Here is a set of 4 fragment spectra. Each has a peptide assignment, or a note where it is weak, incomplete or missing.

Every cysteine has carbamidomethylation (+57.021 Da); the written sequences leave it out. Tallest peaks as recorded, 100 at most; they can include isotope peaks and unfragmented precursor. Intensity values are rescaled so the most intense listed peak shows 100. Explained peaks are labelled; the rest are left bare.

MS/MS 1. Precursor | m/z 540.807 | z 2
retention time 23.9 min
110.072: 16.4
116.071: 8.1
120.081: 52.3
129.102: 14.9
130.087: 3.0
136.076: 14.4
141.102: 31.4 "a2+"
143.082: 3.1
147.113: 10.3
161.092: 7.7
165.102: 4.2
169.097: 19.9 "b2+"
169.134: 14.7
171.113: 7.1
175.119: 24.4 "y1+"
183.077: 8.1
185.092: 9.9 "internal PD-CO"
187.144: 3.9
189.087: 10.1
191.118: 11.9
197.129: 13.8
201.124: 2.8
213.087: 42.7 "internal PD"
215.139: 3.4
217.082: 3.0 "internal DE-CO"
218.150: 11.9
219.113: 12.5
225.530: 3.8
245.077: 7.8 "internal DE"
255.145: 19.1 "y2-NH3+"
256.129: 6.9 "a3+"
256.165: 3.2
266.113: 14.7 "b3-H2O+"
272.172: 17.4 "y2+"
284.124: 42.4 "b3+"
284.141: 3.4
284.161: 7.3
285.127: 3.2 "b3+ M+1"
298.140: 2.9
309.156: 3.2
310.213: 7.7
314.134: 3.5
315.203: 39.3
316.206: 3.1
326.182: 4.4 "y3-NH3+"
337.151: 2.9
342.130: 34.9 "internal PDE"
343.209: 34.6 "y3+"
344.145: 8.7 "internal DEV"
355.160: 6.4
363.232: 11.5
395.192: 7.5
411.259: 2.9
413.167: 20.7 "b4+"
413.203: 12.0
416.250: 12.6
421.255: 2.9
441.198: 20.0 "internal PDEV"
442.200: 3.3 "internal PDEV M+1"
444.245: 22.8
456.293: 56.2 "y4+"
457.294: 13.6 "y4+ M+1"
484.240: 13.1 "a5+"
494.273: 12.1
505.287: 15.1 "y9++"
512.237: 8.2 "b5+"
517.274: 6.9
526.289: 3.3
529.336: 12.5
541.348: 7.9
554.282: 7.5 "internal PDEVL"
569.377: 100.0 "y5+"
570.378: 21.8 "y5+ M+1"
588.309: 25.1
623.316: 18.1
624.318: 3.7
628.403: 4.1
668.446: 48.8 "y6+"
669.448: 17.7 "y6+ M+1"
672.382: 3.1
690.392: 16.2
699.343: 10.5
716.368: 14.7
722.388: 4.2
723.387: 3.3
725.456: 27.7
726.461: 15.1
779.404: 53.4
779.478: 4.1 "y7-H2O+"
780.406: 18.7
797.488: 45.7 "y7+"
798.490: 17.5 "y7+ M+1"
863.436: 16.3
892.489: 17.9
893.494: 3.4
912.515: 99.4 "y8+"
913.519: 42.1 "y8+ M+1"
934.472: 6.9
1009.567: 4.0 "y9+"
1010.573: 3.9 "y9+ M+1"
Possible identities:
1. APDEVLLAPR - 0.99

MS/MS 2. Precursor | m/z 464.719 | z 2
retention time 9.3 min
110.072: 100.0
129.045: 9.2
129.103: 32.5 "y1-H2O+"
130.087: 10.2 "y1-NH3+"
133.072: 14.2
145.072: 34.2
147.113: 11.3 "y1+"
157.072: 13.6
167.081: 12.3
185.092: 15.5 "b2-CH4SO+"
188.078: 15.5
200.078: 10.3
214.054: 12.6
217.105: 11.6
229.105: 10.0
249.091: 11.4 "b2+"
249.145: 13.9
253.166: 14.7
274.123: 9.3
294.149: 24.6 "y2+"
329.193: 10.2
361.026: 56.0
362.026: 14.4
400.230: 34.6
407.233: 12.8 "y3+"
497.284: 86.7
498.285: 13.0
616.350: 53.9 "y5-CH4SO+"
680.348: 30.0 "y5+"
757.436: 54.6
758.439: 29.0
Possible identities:
1. TM(ox)CLIM(ox)K - 0.90

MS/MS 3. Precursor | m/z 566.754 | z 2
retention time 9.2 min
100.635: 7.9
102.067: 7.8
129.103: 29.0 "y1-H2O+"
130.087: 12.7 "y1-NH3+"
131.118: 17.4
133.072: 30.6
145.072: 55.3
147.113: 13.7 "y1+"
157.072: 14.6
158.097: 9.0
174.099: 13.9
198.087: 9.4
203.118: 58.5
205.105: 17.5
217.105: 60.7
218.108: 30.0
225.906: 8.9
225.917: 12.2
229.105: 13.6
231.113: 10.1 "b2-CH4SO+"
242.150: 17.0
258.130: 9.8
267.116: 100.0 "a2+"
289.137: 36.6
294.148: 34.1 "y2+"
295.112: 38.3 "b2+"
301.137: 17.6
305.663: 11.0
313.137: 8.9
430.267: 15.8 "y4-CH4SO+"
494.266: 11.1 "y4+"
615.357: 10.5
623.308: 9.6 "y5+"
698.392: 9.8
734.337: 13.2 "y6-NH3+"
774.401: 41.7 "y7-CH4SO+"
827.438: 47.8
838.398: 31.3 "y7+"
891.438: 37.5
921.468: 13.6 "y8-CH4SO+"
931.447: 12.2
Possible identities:
1. M(ox)FSQETVM(ox)K - 0.99

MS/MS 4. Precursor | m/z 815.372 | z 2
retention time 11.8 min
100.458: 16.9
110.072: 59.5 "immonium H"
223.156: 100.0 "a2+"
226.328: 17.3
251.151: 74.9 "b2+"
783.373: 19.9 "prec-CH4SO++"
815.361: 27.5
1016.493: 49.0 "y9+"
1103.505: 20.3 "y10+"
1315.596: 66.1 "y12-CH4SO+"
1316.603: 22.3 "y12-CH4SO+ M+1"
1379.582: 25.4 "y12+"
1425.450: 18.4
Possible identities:
1. HLM(ox)ESPANEMTPTR - 0.60
2. another sequence or form - 0.40

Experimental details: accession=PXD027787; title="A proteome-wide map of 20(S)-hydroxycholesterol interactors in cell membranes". The sample comes from Mus musculus. The sample: strain: NIH3T3; material: cell lysate; extract: biotinylated 20(S)-hydroxycholesterol probe pulldown. Digestion of the proteins employed trypsin. Fragmentation was carried out by HCD.